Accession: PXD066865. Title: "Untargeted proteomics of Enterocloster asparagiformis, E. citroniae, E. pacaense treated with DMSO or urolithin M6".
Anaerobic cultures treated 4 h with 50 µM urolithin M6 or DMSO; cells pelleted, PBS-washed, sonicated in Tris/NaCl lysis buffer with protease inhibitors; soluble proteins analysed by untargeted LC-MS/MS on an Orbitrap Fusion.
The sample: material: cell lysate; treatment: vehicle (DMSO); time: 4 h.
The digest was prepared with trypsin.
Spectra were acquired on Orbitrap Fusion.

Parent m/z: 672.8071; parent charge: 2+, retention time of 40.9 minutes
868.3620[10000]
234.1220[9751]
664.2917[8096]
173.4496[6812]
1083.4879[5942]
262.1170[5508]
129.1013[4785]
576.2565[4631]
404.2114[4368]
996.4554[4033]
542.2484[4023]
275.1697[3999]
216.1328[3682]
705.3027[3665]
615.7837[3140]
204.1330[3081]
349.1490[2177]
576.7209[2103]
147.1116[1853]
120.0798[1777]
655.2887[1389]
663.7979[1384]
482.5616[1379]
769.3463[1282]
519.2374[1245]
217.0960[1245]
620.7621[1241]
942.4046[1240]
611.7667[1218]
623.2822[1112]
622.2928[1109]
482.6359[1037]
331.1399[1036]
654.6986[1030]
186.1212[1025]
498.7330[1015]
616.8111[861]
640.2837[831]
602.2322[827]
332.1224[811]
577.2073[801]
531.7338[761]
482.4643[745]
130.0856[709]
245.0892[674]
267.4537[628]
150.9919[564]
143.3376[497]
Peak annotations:
y1 147.11
y2 204.13
y3 275.17
y4 404.21
y5 519.24
y6 576.26
y7 705.30
y8 868.36
y9 996.46
y9^2 498.73
y10 1083.49
y10^2 542.25
y11^2 615.78
b2 262.12
b3 349.15
b6 769.35
y1-H2O 129.10
y1-NH3 130.09
y2-H2O 186.12
b2-NH3 245.09
b3-H2O 331.14
b3-NH3 332.12
b5-H2O 622.29
b5-NH3 623.28
a2 234.12
precursor-H2O^2 663.80
precursor-NH3^2 664.29
SK internal 216.13
imm(F) 120.08
Peptide: NFSKYEGN(+0.98)EAGK (prob. 99%)
Chemical formula: C58H85N15O22; Theoretical neutral mass: 1343.5994 Da; Share of listed intensity explained: 79%; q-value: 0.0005; Source protein: Phosphoenolpyruvate carboxykinase (ATP) (pckA, C0D045); Residues: 514-525; Protein's organism: [Clostridium] asparagiforme